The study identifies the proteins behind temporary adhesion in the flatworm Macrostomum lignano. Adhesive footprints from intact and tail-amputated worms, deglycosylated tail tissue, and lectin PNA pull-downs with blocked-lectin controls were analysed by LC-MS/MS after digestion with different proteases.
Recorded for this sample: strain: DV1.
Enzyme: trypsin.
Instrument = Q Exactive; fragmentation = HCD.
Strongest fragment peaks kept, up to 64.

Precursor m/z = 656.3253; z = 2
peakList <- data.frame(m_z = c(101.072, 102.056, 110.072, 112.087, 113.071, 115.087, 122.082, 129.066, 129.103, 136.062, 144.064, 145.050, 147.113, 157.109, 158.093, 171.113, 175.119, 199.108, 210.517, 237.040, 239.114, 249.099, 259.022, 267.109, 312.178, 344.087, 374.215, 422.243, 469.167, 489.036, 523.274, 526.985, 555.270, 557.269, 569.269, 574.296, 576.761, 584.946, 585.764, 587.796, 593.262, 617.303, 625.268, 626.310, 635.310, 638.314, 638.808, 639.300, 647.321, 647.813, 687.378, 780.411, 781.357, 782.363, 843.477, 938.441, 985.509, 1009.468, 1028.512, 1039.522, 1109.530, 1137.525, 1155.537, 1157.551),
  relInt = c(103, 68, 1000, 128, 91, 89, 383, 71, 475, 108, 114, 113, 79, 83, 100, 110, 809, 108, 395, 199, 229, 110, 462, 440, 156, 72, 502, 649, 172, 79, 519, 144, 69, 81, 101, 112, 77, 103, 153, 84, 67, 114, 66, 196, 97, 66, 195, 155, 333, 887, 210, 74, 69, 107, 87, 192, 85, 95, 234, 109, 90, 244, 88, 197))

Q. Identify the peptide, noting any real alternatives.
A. HESDRLAEAQR
Assignment confidence: 0.99
Close rivals: nothing close

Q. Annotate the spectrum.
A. 110.072 (imm H), 647.813 (parent-17(2+)), 175.119 (y1), 422.243 (y7(2+)), 523.274 (y9(2+)), 374.215 (y3), 267.109 (b2), 647.321 (parent-18(2+)), 1137.525 (b10), 1028.512 (y9-17), 239.114 (a2), 687.378 (y6), 1157.551 (y10-17), 938.441 (b8), 469.167 (b4), 112.087 (imm R-17), 574.296 (y5), 249.099 (b2-18), 101.072 (imm Q), 569.269 (b10(2+)), 158.093 (y1-17), 1009.468 (b9), 1109.530 (a10), 843.477 (y7), 587.796 (y10(2+)), 157.109 (y1-18), 557.269 (y5-17), 102.056 (imm E), 625.268 (b5)

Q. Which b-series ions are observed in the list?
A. b2, b4, b5, b8, b9 and b10.

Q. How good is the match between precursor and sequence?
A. The computed m/z is 656.3236; the error is therefore +2.5 ppm.